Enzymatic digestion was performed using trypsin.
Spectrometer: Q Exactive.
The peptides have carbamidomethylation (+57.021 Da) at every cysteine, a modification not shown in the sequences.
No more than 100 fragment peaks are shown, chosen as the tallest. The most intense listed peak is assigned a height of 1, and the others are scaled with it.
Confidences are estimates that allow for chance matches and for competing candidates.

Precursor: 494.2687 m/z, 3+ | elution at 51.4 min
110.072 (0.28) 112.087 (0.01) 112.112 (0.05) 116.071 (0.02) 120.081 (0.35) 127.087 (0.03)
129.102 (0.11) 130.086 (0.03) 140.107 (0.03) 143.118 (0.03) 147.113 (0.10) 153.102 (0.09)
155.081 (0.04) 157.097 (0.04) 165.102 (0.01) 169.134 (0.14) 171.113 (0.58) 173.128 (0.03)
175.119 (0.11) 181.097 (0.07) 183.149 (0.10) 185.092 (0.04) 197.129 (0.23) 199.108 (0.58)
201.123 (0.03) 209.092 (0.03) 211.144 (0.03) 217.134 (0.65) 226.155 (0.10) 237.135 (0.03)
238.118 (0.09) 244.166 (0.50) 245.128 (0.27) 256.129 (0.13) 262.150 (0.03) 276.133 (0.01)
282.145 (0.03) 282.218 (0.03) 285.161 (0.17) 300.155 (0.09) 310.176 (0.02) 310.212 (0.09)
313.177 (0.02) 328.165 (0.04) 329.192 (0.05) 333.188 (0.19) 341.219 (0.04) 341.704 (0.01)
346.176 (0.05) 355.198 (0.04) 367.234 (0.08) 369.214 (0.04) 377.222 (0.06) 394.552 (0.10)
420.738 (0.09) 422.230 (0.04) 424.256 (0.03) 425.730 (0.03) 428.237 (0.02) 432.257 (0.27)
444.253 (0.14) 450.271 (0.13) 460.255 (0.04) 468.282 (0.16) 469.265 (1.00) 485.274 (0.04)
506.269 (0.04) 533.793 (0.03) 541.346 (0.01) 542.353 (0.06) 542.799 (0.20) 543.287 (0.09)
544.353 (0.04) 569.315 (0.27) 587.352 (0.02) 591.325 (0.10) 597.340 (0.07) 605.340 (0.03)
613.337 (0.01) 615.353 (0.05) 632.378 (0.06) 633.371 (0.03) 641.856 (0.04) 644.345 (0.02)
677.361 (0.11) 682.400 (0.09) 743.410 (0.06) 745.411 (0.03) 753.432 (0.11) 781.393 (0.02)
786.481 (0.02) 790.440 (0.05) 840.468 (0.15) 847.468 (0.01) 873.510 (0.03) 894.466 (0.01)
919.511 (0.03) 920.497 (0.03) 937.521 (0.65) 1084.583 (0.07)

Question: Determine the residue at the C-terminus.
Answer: R = arginine.

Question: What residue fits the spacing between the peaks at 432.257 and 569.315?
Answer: The residue matching the gap of 137.058 is histidine (H), residue mass 137.059.

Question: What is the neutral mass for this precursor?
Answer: M = (m/z − 1.00728) × 3 = 1479.784 Da.

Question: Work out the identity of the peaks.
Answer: y1 +R (175.12); y2 +S (262.15); y3 +A (333.19); y4 +V (432.26); y5 +H (569.32); y5++ (285.16); y6 +L (682.40); y6++ (341.70); y7 +A (753.43); y7++ (377.22); y8 +S (840.47); y8++ (420.74); y9 +P (937.52); y9++ (469.27); y10 +F (1084.58); y10++ (542.80); y11++ +P (591.33); y11+++ (394.55); y12+++ +T (428.24); b2 +TP (199.11); b3 +T (300.16); y9-H2O (919.51); y9-NH3 (920.50); y9-H2O++ (460.26); y10-H2O++ (533.79); b2-H2O (181.10); b3-H2O (282.15); b8-H2O (781.39); b9-H2O (894.47); a2 (171.11); int PS-CO (157.10); int PS (185.09); int PF-CO (217.13); int HV (237.14); int PSA-H2O (238.12); int PF (245.13); int PSA (256.13); int TPF-H2O (328.17); int TPF (346.18); int PSAL (369.21); int PSALH (506.27); int PSALHV (605.34); int PFPSAL (613.34); Imm-H (110.07); Imm-R-NH3 (112.09); Imm-F (120.08)

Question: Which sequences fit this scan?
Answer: TPTPFPSALHVASR
P(correct): 0.99